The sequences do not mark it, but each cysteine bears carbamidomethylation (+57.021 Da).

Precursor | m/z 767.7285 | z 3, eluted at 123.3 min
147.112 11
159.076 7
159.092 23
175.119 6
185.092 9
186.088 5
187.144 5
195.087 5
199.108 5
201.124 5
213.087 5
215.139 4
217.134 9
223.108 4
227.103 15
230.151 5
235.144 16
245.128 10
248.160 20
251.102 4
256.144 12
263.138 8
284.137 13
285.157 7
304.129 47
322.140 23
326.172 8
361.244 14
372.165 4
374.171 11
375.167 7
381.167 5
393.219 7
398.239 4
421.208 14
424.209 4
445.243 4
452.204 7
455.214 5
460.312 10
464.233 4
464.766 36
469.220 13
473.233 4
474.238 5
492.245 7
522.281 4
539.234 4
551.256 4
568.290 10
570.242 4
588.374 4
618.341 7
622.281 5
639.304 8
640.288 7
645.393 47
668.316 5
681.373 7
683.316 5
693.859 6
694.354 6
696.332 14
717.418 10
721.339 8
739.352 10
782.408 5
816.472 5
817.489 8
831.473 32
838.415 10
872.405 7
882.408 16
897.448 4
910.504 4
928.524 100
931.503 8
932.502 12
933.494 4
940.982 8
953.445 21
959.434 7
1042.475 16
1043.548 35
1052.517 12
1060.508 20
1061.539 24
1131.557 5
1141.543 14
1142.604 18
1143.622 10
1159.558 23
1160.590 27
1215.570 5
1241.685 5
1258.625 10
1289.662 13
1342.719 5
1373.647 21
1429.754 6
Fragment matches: y1 +K (147.112), y2 +T (248.160), y3 +L (361.244), y4 +V (460.312), y5 +Q (588.374), y6 +G (645.393), y7 +W (831.473), y8 +P (928.524), y8 2+ (464.766), y9 +D (1043.548), y9 2+ (522.281), y11 +VV (1241.685), y13 +ST (1429.754), y17 2+ (940.982), b2 +AS (159.076), b3 +Y (322.140), b4 +V (421.208), b5 +A (492.245), b8 +WGH (872.405), b9 +S (959.434), b11 +TV (1159.558), b12 +V (1258.625), b13 +D (1373.647), y2-H2O (230.151), y8-H2O (910.504), b3-H2O (304.129), b5-H2O (474.238), b10-H2O (1042.475), b11-H2O (1141.543), a11 (1131.557), internal DP-CO (185.092), internal GQ (186.088), internal LT-CO (187.144), internal GH (195.087), internal TV (201.124), internal DP (213.087), internal LT (215.139), internal SY-CO (223.108), internal YV-CO (235.144), internal SY (251.102), internal PW-CO (256.144), internal YV (263.138), internal PW (284.137), internal GQV (285.157), internal WGQ (372.165), internal WGH (381.167), internal GQVL (398.239), internal AWGH (452.204), internal PWGQ (469.220), internal PWGQV (568.290), internal PWGQVL (681.373), imm(W) (159.092)
Best candidate: ASYVAWGHSTVVDPWGQVLTK (confidence 99%)
Mass error: +2.0 ppm
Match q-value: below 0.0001
Protein match: Omega-amidase NIT2 (Nit2, Q497B0)
Protein positions: 214-234
Likely co-fragmented peptide: FPEVEDVVMVNVR, charge 2, m/z 766.89; its peaks: y1 (175.119), b2 (245.128), b3 (374.171), y5 (618.341), y7 (816.472), y8 (931.503)

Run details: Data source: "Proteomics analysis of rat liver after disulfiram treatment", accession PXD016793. The sample was obtained from Rattus norvegicus. The sample: strain: Sprague-Dawley; material: liver; treatment: none (standard diet alone); dose: 0 mg/kg body weight; medium: standard diet; time: 12 weeks. Peptides were generated by digestion with trypsin. MS2 spectra: HCD, acquired on Q Exactive.